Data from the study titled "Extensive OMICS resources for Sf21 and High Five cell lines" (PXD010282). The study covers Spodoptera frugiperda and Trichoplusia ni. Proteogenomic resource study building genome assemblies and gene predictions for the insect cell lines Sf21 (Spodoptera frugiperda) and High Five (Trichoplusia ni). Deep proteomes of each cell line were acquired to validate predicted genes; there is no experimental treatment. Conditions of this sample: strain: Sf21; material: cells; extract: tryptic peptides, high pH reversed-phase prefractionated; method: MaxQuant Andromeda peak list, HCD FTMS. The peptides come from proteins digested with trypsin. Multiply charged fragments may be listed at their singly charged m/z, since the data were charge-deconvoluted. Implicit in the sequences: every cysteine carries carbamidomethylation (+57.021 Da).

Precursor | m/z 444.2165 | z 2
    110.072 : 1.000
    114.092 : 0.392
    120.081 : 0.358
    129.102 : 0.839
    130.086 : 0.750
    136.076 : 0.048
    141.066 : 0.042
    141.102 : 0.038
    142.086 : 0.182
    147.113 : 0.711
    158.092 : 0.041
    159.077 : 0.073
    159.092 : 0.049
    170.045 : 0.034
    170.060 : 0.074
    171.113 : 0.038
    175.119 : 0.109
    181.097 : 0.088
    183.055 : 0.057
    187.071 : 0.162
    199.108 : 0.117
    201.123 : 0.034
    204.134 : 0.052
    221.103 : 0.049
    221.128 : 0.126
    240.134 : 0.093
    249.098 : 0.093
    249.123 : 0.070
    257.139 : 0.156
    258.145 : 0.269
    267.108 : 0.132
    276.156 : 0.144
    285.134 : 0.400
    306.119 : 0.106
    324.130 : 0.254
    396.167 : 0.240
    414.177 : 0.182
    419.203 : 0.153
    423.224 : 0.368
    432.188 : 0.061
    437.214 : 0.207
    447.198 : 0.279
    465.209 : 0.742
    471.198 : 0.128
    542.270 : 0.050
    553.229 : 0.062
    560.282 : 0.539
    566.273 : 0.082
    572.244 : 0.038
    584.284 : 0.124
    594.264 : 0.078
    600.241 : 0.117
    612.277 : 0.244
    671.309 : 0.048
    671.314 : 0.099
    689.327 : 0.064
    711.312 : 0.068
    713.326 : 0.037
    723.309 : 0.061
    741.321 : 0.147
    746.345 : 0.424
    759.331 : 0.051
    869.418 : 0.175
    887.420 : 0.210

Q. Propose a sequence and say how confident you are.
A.
  [Formyl]-LGEHFEK - good, 90%

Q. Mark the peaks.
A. imm H (110.07), y1-H2O (129.10), y1-NH3 (130.09), b4 (465.21), y1 (147.11), y4 (560.28), y6 (746.35), HF internal (285.13), a1 (114.09), y3 (423.22), imm F (120.08), b4-H2O (447.20), y2-H2O (258.15), GEH internal (324.13), b5 (612.28), EHF-H2O internal (396.17), parent (887.42), a4 (437.21), EHF internal (414.18), b1 (142.09), GE internal (187.07), HF-CO internal (257.14), b6 (741.32), y2 (276.16), EH internal (267.11), GEHF internal (471.20), a5 (584.28), b2 (199.11), GEH-H2O internal (306.12), y5-H2O (671.31), EH-H2O internal (249.10), b2-H2O (181.10), b5-H2O (594.26), GE-CO internal (159.08), y5 (689.33), b6-H2O (723.31), y4-H2O (542.27), a2 (171.11), a6 (713.33)

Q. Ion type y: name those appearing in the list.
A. y1, y2, y3, y4, y5 and y6.

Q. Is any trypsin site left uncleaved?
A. No missed cleavages.

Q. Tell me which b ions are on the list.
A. b1, b2, b4, b5 and b6.